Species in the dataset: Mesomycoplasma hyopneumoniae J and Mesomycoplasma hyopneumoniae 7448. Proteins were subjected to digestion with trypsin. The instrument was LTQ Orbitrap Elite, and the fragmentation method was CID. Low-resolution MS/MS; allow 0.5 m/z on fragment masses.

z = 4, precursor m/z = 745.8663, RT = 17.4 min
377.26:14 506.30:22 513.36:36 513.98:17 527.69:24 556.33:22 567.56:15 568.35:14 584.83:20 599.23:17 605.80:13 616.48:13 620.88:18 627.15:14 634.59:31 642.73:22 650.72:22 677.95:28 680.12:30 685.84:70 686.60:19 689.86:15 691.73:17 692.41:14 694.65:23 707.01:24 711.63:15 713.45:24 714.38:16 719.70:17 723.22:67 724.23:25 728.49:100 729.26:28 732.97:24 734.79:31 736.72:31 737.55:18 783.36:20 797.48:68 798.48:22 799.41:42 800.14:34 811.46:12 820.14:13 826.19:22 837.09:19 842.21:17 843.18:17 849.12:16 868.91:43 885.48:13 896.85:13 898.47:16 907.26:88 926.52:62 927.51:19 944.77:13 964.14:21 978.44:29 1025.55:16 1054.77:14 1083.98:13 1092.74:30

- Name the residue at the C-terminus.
  The residue is lysine (K).

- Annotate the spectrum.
  377.26 = y3 +TEK, 506.30 = y4 +E, 634.59 = y5 +Q, 797.48 = y6 +Y, 926.52 = y7 +E, 978.44 = y17++, 513.36 = b9++, 677.95 = b12++ +SQN, 734.79 = b14++ +GG, 799.41 = b15++ +E, 907.26 = b17++ +SQ, 964.14 = b18++ +N, 685.84 = b19+++ +Q, 1092.74 = b20++ +E, 868.91 = b23+++ +YQE, 798.48 = y6 iso1, 927.51 = y7 iso1

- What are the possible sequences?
  1) TSHFKVILVSQNGGESQNQEYQETEK 99%

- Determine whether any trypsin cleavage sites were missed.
  Yes; the enzyme missed 1, after K5.